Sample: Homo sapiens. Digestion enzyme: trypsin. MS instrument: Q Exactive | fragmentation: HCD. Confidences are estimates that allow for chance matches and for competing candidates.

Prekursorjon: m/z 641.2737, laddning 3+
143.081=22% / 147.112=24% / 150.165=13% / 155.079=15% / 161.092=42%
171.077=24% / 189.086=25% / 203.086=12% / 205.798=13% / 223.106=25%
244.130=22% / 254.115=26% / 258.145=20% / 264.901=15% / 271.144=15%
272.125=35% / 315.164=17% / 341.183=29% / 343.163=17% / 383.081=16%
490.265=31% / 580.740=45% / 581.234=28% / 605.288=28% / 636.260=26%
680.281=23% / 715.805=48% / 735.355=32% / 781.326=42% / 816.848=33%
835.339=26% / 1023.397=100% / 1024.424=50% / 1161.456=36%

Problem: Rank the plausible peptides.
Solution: TSTAMAAQHGMDDDGTGQK
Conf.: 99%

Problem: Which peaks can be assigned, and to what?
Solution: internal AA (143.081) | y1 (147.112) | a2 (161.092) | b2-H2O (171.077) | b2 (189.086) | internal AM (203.086) | y2-NH3 (258.145) | b3-H2O (272.125) | y3-NH3 (315.164) | b4-H2O (343.163) | y5 (490.265) | y11 2+ (580.740) | y6 (605.288) | y12-NH3 2+ (636.260) | y13 2+ (680.281) | y14 2+ (715.805) | y15 2+ (781.326) | y16 2+ (816.848) | y8 (835.339) | y10 (1023.397)

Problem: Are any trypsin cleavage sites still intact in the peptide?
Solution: No missed cleavages.

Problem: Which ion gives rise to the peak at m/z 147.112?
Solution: The ion observed at m/z 147.112 is y1. It represents the last residue (K), charge 1+.

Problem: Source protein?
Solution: Gelsolin (GSN, P06396), residues 429 to 447.